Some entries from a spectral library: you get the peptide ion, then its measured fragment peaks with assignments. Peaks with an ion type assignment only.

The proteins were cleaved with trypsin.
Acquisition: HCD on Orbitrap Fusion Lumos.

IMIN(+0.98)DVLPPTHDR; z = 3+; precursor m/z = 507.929
175.119=10 [y1]
185.164=3 [internal-VL-CO]
201.122=2 [internal-IN(+0.98)-CO]
211.144=2 [internal-LP]
213.159=2 [internal-VL]
217.137=55 [a2]
229.119=3 [internal-IN(+0.98)]
231.061=8 [internal-N(+0.98)D]
245.132=19 [b2]
313.157=8 [y5 2+]
330.129=26 [internal-N(+0.98)DV]
344.145=10 [internal-IN(+0.98)D]
352.677=2 [y6-H2O 2+]
361.682=37 [y6 2+]
427.204=2 [y3]
443.213=16 [internal-IN(+0.98)DV]
475.184=2 [internal-MIN(+0.98)D]
528.251=6 [y4]
548.244=7 [internal-PPTHD]
582.786=4 [y10 2+]
588.269=2 [b5]
608.277=2 [y5-NH3]
625.304=30 [y5]
687.333=5 [b6]
704.344=5 [y6-H2O]
705.332=3 [y6-NH3]
722.356=100 [y6]
835.437=10 [y7]
934.509=5 [y8]
1049.535=3 [y9]
1164.561=10 [y10]
ID confidence: 0.99